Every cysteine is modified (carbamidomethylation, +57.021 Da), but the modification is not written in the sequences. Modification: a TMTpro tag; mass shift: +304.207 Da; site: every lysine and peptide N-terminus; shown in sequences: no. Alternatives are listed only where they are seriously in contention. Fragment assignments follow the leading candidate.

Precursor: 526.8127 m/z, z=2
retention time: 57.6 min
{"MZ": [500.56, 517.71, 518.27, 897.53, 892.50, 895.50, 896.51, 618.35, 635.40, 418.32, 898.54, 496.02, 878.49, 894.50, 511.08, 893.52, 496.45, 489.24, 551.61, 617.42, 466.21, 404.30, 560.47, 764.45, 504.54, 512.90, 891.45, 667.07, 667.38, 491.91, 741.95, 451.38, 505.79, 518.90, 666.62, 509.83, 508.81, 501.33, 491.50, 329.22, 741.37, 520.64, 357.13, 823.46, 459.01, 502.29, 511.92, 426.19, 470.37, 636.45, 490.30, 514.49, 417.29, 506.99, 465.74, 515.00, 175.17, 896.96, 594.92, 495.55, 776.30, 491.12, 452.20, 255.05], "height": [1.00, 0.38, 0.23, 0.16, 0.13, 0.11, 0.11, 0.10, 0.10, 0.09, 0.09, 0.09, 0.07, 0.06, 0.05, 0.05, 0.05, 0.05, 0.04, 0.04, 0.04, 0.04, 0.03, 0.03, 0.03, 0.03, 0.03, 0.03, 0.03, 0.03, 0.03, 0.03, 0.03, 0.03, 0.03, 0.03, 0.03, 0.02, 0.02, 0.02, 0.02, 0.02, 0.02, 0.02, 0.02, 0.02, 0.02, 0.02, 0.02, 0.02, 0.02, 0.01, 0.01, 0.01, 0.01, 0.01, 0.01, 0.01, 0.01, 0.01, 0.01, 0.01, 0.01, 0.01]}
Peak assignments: [(175.17, "y1 +R"), (635.40, "y6"), (418.32, "b1 +L"), (489.24, "b2 +A"), (560.47, "b3 +A"), (617.42, "b4 +G"), (764.45, "b5 +F"), (878.49, "b6 +N"), (618.35, "y6-NH3"), (517.71, "precursor-H2O²⁺"), (490.30, "b2+i"), (636.45, "y6+i")]
Match: LAAGFNR (0.98)
Monoisotopic mass: 1051.6099 Da; Precursor mass error: +0.9 ppm; Matched intensity: 24%; Bonds covered: 6 of 6; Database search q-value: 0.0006; From protein: GH64 domain-containing protein (KY5_7068c, A0A291QKP8); Species: Streptomyces formicae

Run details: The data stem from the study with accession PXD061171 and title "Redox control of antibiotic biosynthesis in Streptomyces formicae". Derived from Streptomyces formicae. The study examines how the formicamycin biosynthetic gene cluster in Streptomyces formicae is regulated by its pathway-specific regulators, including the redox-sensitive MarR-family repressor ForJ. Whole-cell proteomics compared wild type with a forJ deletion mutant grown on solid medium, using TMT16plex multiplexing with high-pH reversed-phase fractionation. Sample details: material: whole-cell biomass; medium: SFM agar; time: 5 days growth. Proteins were digested with trypsin. Recorded with CID fragmentation (instrument: Orbitrap Eclipse). Low-resolution MS/MS; allow 0.5 m/z on fragment masses.